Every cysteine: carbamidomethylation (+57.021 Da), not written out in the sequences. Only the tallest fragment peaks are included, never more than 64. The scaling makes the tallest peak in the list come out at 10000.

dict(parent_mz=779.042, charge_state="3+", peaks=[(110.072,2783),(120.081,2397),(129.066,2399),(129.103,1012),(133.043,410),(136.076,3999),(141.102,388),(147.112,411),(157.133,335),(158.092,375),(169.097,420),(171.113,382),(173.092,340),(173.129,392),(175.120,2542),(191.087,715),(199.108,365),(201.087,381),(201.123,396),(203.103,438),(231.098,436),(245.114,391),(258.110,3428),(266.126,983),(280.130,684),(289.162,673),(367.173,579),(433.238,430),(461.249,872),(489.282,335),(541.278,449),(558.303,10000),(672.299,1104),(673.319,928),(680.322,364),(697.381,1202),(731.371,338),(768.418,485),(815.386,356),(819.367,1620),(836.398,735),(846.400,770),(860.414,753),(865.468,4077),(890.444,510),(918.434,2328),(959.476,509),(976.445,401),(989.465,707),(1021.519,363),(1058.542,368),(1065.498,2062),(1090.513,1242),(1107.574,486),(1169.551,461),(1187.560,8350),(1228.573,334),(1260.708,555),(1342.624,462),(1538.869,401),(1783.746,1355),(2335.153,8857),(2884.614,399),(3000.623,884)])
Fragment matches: 110.072 [imm. H], 120.081 [imm. F], 136.076 [imm. Y], 158.092 [y(1)-17], 175.120 [y(1)], 367.173 [int. AHAS], 433.238 [y(9)^2], 489.282 [y(5)], 672.299 [b(6)], 697.381 [y(7)], 768.418 [y(8)], 819.367 [b(7)], 865.468 [y(9)], 890.444 [a(8)], 918.434 [b(8)], 1065.498 [b(9)], 1107.574 [y(11)], 1228.573 [b(10)], 1342.624 [b(11)]
Matches:
* VRDDADFVFYNQPAHASGAVR (0.99)
PTMs: none
Molecular formula: C103H151N31O32
Backbone bonds with an ion: 11 of 20
From protein: General stress protein 16U (yceD13, A0ABY3ZC55)
Position in protein: 44-64
Taxon: Streptomyces rimosus
Observed mass: 2334.104 Da
Order not fixed by the main ion series: V1-D6, H15-A16, S17-V20

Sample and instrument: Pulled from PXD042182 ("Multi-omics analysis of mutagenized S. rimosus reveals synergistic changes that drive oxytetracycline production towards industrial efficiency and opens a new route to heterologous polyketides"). Origin (species): Streptomyces rimosus subsp. rimosus. Recorded for this sample: material: cells. The digesting enzyme was trypsin. Instrument | Q Exactive HF. Charge deconvolution was applied to those fragments whose charge was readable.